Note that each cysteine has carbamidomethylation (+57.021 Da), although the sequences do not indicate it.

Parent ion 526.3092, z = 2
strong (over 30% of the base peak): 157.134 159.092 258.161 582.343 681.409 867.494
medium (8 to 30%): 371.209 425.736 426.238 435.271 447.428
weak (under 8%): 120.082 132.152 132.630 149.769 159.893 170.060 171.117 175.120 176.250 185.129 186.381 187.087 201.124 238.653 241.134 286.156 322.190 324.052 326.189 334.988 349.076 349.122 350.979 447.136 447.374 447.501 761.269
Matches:
- ALWVFLFR (confidence 99%)
Formula: C55H78N12O9; Calculated monoisotopic mass: 1050.6015 Da; Cleavages seen: 6 of 7; Order not fixed by the main ion series: A1-L2
Fragment assignments: {"120.082": "imm F", "157.134": "a2", "159.092": "imm W", "175.120": "y1", "185.129": "b2", "258.161": "internal-WV-CO", "286.156": "internal-WV", "322.190": "y2", "371.209": "b3", "425.736": "y6-NH3++", "435.271": "y3", "582.343": "y4", "681.409": "y5", "867.494": "y6"}

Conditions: The analysed material came from Homo sapiens. Fragmentation technique: HCD.